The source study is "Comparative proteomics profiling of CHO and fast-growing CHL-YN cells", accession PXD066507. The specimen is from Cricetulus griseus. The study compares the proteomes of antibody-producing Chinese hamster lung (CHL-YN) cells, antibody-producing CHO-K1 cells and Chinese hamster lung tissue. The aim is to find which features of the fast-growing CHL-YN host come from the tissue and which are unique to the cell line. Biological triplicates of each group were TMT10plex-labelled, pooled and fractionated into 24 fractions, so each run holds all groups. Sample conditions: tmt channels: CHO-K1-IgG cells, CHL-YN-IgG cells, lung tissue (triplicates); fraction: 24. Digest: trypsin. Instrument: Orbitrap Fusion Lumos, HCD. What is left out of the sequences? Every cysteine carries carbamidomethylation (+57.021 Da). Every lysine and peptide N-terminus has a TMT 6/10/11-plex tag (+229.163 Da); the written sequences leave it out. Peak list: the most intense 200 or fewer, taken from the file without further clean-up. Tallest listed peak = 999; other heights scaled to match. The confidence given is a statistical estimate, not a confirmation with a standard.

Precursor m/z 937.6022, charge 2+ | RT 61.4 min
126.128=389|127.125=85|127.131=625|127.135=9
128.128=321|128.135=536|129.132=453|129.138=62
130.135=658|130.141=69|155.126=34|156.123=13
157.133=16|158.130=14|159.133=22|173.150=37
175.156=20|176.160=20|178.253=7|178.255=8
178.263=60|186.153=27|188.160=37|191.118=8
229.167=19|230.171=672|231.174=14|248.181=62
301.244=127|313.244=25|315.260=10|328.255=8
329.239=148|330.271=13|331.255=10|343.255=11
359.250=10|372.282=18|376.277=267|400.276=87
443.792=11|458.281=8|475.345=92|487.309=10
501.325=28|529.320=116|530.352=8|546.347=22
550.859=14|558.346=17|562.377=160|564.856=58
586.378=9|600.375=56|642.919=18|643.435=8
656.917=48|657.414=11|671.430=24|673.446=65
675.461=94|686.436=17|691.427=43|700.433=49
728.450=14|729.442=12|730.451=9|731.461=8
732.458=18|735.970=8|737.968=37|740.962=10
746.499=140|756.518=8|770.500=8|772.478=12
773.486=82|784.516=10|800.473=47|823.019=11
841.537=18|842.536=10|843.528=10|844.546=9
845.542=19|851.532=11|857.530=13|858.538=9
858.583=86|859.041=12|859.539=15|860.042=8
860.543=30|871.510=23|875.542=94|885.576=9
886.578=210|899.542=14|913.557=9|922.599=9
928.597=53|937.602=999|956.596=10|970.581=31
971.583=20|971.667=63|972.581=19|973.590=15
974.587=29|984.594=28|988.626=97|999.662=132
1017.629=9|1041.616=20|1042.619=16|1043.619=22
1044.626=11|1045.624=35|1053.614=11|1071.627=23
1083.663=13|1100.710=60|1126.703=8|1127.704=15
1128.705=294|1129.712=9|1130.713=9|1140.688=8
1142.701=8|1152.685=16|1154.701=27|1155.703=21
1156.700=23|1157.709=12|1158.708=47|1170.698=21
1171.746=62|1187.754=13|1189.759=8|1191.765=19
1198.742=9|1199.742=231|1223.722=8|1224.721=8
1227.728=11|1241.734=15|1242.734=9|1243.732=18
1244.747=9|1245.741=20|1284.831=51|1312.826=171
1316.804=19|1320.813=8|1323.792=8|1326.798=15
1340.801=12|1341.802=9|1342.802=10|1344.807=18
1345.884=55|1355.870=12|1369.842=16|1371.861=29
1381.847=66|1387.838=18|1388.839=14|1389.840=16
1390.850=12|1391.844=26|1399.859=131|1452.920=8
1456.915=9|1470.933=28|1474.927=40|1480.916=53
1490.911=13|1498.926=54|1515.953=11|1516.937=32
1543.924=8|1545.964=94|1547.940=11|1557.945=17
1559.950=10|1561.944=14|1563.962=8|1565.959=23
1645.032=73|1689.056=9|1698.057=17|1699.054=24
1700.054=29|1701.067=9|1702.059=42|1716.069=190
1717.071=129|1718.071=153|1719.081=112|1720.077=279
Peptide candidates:
1. VAEKLEALSVK | secure
PTMs: only the fixed ones
Molecular formula: C77[13C]12H155N16[15N]3O23
Theoretical neutral mass: 1873.1857 Da
Precursor error: +2.2 ppm
Share of listed intensity explained: 74%
Bonds covered: 10 of 10
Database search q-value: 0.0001
Stretches of unproven order: none
Marked peaks:
  126.128 tag reporter
  127.125 tag reporter
  127.131 tag reporter
  127.135 tag reporter
  128.128 tag reporter
  128.135 tag reporter
  129.132 tag reporter
  129.138 tag reporter
  130.135 tag reporter
  130.141 tag reporter
  230.171 whole tag
  231.174 whole tag+i
  301.244 a(1)
  329.239 b(1)
  359.250 y(1)-NH3
  372.282 a(2)
  376.277 y(1)
  400.276 b(2)
  475.345 y(2)
  487.309 EK internal
  501.325 a(3)
  529.320 b(3)
  558.346 AEK internal
  562.377 y(3)
  564.856 b(6)²⁺
  600.375 b(7)²⁺
  656.917 b(8)²⁺
  657.414 b(8)²⁺+i
  671.430 AEKL internal
  673.446 y(8)²⁺
  675.461 y(4)
  691.427 b(9)-H2O²⁺
  700.433 b(9)²⁺
  737.968 y(9)²⁺
  740.962 b(10)-H2O²⁺
  746.499 y(5)
  773.486 y(10)²⁺
  857.530 y(6)-H2O
  858.538 y(6)-H2O+i
  858.583 a(4)
  875.542 y(6)
  886.578 b(4)
  928.597 parent-H2O²⁺
  937.602 parent²⁺
  971.667 a(5)
  988.626 y(7)
  999.662 b(5)
  1100.710 a(6)
  1128.705 b(6)
  1129.712 b(6)+i
  1130.713 b(6)+2i
  1171.746 a(7)
  1199.742 b(7)
  1284.831 a(8)
  1312.826 b(8)
  1345.884 y(8)
  1371.861 a(9)
  1381.847 b(9)-H2O
  1399.859 b(9)
  1456.915 y(9)-H2O
  1470.933 a(10)
  1474.927 y(9)
  1480.916 b(10)-H2O
  1498.926 b(10)
  1545.964 y(10)